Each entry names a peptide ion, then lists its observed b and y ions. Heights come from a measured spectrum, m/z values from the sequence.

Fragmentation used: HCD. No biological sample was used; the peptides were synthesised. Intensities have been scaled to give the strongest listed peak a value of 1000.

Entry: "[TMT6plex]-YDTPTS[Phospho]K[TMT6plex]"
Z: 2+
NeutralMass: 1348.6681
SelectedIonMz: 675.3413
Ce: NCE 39
mz: [376.276, 393.234, 508.260, 609.308, 807.409]
relInt: [290, 220, 1000, 340, 40]
assignment: ["y1", "b1", "b2", "b3", "b5"]

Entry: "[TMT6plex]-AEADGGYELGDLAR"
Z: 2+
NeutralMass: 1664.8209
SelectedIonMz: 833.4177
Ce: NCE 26
mz: [175.119, 246.156, 301.207, 359.240, 430.250, 474.267, 501.287, 531.289, 616.314, 644.373, 673.335, 730.357, 773.415]
relInt: [480, 60, 300, 1000, 360, 40, 130, 60, 850, 260, 70, 150, 40]
assignment: ["y1", "y2", "b1", "y3", "b2", "y4", "b3", "y5", "b4", "y6", "b5", "b6", "y7"]

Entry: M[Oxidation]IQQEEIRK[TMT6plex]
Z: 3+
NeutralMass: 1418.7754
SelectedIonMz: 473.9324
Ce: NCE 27
mz: [261.127, 323.234, 376.276, 387.755, 389.185, 452.277, 516.306, 580.335, 636.877]
relInt: [60, 120, 110, 50, 20, 140, 250, 1000, 180]
assignment: ["b2", "y3 2+", "y1", "y4 2+", "b3", "y5 2+", "y6 2+", "y7 2+", "y8 2+"]

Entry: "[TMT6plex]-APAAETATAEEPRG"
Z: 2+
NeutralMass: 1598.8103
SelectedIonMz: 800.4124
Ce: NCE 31
mz: [301.207, 329.193, 398.260, 458.236, 469.297, 540.334, 587.278, 650.312, 658.315, 669.377, 759.363, 762.896, 770.425, 830.400, 841.462, 931.448, 942.509, 1013.547, 1060.491, 1131.528, 1142.589, 1202.565, 1271.632, 1299.618]
relInt: [1000, 790, 20, 150, 50, 50, 20, 90, 30, 100, 40, 60, 40, 50, 50, 90, 40, 30, 40, 50, 100, 30, 210, 510]
assignment: ["b1", "y3", "b2", "y4", "b3", "b4", "y5", "y13 2+", "y6", "b5", "y7", "b13 2+", "b6", "y8", "b7", "y9", "b8", "b9", "y10", "y11", "b10", "y12", "b11", "y13"]

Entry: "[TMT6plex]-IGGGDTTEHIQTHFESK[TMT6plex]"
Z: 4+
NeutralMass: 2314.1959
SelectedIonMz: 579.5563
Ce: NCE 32
mz: [343.254, 370.213, 376.276, 438.742, 452.580, 457.297, 463.308, 489.266, 495.595, 514.319, 526.269, 529.277, 549.275, 553.296, 562.960, 575.292, 592.350, 605.817, 609.838, 618.306, 629.346, 658.324, 669.846, 678.367, 720.370, 730.393, 739.419, 742.888, 788.899, 793.412, 831.441, 876.478, 960.484, 977.525, 986.982, 1097.542, 1105.584]
relInt: [65, 65, 161, 129, 355, 32, 903, 129, 65, 97, 258, 97, 452, 161, 290, 548, 1000, 194, 452, 226, 709, 65, 355, 548, 516, 194, 677, 226, 161, 129, 161, 65, 387, 65, 32, 32, 65]
assignment: ["b1", "y4 2+", "y1", "y5 2+", "y9 3+", "b3", "y2", "y6 2+", "y10 3+", "b4", "b13 3+", "y11 3+", "b9 2+", "y7 2+", "y12 3+", "b14 3+", "y3", "b10 2+", "y8 2+", "b15 3+", "b5", "y16 3+", "b11 2+", "y9 2+", "b12 2+", "b6", "y4", "y10 2+", "b13 2+", "y11 2+", "b7", "y5", "b8", "y6", "y16 2+", "b9", "y7"]

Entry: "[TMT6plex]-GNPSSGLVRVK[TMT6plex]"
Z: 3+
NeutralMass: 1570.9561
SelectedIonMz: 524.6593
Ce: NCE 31
mz: [287.192, 316.226, 365.760, 376.276, 401.235, 450.813, 475.344, 494.329, 498.287, 549.317, 586.372, 598.851, 643.393, 729.373, 842.457, 941.525, 987.651]
relInt: [130, 80, 50, 910, 580, 70, 920, 50, 120, 800, 1000, 260, 440, 980, 720, 150, 50]
assignment: ["b1", "y3 2+", "y4 2+", "y1", "b2", "y6 2+", "y2", "y7 2+", "b3", "b9 2+", "y9 2+", "b10 2+", "y10 2+", "b6", "b7", "b8", "y7"]

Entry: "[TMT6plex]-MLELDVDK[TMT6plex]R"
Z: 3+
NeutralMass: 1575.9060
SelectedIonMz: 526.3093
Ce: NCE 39
mz: [175.119, 266.692, 324.206, 361.211, 373.740, 431.253, 474.295, 487.795, 532.377, 603.337, 608.859, 701.904, 716.421, 831.448, 1045.544]
relInt: [80, 1000, 20, 70, 270, 10, 50, 50, 30, 110, 30, 30, 20, 140, 70]
assignment: ["y1", "y2 2+", "y3 2+", "b1", "y4 2+", "y5 2+", "b2", "y6 2+", "y2", "b3", "y8 2+", "b8 2+", "b4", "b5", "b7"]

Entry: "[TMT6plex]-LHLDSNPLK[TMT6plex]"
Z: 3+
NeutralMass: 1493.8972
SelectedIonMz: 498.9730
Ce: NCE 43
mz: [240.660, 293.710, 297.202, 343.254, 354.716, 376.276, 398.232, 455.253, 480.313, 489.360, 586.413, 593.397, 700.456, 708.424, 795.456, 909.499]
relInt: [270, 120, 70, 610, 540, 1000, 80, 20, 990, 620, 530, 70, 20, 150, 30, 30]
assignment: ["b2 2+", "y3 2+", "b3 2+", "b1", "b4 2+", "y1", "b5 2+", "b6 2+", "b2", "y2", "y3", "b3", "y4", "b4", "b5", "b6"]